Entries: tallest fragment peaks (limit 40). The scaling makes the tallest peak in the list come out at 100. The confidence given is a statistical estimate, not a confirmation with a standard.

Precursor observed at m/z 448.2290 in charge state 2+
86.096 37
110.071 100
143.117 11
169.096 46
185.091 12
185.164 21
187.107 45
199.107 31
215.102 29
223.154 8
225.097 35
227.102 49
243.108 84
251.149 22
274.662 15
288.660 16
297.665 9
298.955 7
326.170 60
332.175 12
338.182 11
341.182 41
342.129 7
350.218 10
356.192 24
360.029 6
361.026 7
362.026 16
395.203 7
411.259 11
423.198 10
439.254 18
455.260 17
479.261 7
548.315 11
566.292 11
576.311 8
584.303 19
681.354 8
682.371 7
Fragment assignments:
243.108: y2 +HS
356.192: y3 +L
455.260: y4 +V
584.303: y5 +E
681.354: y6 +P
341.182: y6²⁺
215.102: b2 +VD
225.097: y2-H2O
338.182: y3-H2O
566.292: y5-H2O
332.175: y6-H2O²⁺
187.107: a2
199.107: PE-CO internal
223.154: LH-CO internal
227.102: PE internal
251.149: LH internal
326.170: PEV internal
342.129: DPE internal
350.218: VLH internal
439.254: PEVL internal
479.261: EVLH internal
576.311: PEVLH internal
86.096: immonium L/I
110.071: immonium H
Peptide candidates:
* VDPEVLHS	0.99
Calculated monoisotopic mass: 894.4447 Da | Share of listed intensity explained: 77% | Bonds covered: 5 of 7 | Neutral mass: 894.443 Da | Peptide ends: one end was not made by the enzyme | Residues the ladder does not order: V1-D2, H7-S8

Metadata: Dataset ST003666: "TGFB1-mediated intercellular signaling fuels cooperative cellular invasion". Sample species: Homo sapiens. Sample details: material: conditioned medium; strain: leader subpopulation. Proteins were proteolysed with trypsin. MS2 spectra: HCD, acquired on Thermo Orbitrap Fusion Lumos Tribrid.